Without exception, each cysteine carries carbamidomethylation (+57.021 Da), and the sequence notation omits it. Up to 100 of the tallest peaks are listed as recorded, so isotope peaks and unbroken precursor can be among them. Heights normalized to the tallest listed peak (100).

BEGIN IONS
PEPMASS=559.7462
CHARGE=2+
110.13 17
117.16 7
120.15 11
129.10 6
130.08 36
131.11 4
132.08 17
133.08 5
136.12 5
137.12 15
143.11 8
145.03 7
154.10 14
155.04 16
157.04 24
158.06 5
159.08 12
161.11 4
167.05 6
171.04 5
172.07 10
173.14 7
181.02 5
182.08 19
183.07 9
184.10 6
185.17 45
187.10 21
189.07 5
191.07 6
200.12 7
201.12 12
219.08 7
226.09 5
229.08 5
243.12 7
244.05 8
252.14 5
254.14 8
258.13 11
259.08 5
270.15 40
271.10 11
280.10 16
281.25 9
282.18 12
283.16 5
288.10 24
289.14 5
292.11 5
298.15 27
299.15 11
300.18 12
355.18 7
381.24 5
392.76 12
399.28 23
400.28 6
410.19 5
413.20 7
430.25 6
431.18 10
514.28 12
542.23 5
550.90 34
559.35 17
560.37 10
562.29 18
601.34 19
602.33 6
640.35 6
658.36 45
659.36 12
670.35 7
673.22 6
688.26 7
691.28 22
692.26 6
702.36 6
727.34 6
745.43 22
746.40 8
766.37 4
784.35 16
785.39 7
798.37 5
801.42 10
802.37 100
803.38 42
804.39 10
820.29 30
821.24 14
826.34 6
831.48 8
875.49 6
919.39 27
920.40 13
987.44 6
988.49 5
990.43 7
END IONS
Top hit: QAVEEMMDR(+10.01)
ID confidence: firm, 99%
PTMs: a heavy SILAC label on R9
Share of listed intensity explained: 26%
Bond coverage: 8 of 8
Measured neutral mass: 1117.478 Da
Residues the ladder does not order: none
Assigned peaks: 172.07 a(2), 182.08 b(2)-H2O, 185.17 y(1), 200.12 b(2), 282.18 b(3)-NH3 or y(2)-H2O, 299.15 b(3), 300.18 y(2), 410.19 b(4)-H2O, 413.20 y(3)-H2O, 431.18 y(3), 550.90 precursor-H2O++, 562.29 y(4), 670.35 b(6)-H2O, 673.22 y(5)-H2O, 688.26 b(6), 691.28 y(5), 692.26 y(5) isotope, 801.42 b(7)-H2O, 820.29 y(6), 821.24 y(6) isotope, 919.39 y(7), 920.40 y(7) isotope, 990.43 y(8)

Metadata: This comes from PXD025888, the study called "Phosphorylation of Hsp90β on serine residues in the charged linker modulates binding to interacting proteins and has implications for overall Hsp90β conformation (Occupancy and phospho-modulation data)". Sample organism: Homo sapiens. The data come from Orbitrap Fusion. Low-resolution MS/MS; allow 0.5 m/z on fragment masses.